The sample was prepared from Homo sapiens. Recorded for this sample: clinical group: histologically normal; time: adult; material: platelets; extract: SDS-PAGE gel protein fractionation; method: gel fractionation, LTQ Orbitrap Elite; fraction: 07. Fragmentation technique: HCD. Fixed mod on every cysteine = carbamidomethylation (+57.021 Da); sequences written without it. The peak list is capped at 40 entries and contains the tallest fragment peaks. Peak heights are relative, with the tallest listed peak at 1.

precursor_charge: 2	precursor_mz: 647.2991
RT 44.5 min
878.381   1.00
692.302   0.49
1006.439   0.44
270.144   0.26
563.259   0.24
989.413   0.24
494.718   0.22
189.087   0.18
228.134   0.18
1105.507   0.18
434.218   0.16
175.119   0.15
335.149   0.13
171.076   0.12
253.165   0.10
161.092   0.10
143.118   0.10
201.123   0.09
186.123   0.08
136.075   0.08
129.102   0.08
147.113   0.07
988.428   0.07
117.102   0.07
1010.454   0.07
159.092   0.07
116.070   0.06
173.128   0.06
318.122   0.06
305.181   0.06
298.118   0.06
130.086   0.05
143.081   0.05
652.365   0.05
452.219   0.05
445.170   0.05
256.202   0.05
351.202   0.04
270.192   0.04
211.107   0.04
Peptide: STVQWEEVCR
Confidence: near certain, 99%
Chemical formula: C54H84N16O19S
Calculated mass: 1292.5819 Da
Matched intensity: 79%
Residues whose order the peaks leave open: S1-T2
Annotation:
878.381   1.00 <y6>
692.302   0.49 <y5>
1006.439   0.44 <y7>
270.144   0.26 <b3-H2O>
563.259   0.24 <y4>
989.413   0.24 <y7-NH3>
494.718   0.22 <y7-H2O(2+)>
189.087   0.18 <b2>
228.134   0.18 <internal-VQ>
1105.507   0.18 <y8>
434.218   0.16 <y3>
175.119   0.15 <y1>
335.149   0.13 <y2>
171.076   0.12 <b2-H2O>
253.165   0.10 <none>
161.092   0.10 <a2>
143.118   0.10 <none>
201.123   0.09 <internal-TV>
186.123   0.08 <none>
136.075   0.08 <none>
129.102   0.08 <none>
147.113   0.07 <none>
988.428   0.07 <y7-H2O>
117.102   0.07 <none>
1010.454   0.07 <none>
159.092   0.07 <imm(W)>
116.070   0.06 <none>
173.128   0.06 <internal-TV-CO>
318.122   0.06 <y2-NH3>
305.181   0.06 <none>
298.118   0.06 <none>
130.086   0.05 <none>
143.081   0.05 <none>
652.365   0.05 <none>
452.219   0.05 <none>
445.170   0.05 <internal-WEE>
256.202   0.05 <none>
351.202   0.04 <none>
270.192   0.04 <none>
211.107   0.04 <none>